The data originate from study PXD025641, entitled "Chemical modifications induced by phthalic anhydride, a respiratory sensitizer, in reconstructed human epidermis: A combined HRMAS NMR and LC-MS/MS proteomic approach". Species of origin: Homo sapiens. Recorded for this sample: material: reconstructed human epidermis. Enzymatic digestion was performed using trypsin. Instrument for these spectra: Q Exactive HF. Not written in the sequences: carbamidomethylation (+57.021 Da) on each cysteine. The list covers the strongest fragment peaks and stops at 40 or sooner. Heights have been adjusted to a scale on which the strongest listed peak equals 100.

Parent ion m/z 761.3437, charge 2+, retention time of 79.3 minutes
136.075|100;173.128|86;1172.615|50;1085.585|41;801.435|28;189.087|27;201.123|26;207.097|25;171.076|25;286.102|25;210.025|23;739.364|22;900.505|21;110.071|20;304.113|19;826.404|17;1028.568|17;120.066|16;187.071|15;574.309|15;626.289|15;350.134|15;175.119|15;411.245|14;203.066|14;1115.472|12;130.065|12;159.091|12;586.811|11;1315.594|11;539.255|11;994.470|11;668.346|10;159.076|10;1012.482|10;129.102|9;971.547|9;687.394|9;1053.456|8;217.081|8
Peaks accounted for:
y1	120.07
y2	207.10
b2	201.12
b6	626.29
b8	826.40
b9	1012.48
b12	1315.59
y2-H2O	189.09
y3-H2O	304.11
b9-H2O	994.47
a2	173.13
imm. H	110.07
imm. W	159.09
Proposed sequence: SISNSHLSWSTDST
Reliability: almost certain, 98%
Next best: none close
Calculated monoisotopic mass: 1520.6743 Da | Precursor error: -1.0 ppm | Bond coverage: 6 of 13 | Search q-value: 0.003 | Source protein: Filaggrin-2 (FLG2, Q5D862) | Protein positions: 2370-2383 | Species: Homo sapiens | Termini: one end was not made by the enzyme | Residues whose order the peaks leave open: S1-I2, S3-H6, L7-S8, S10-D12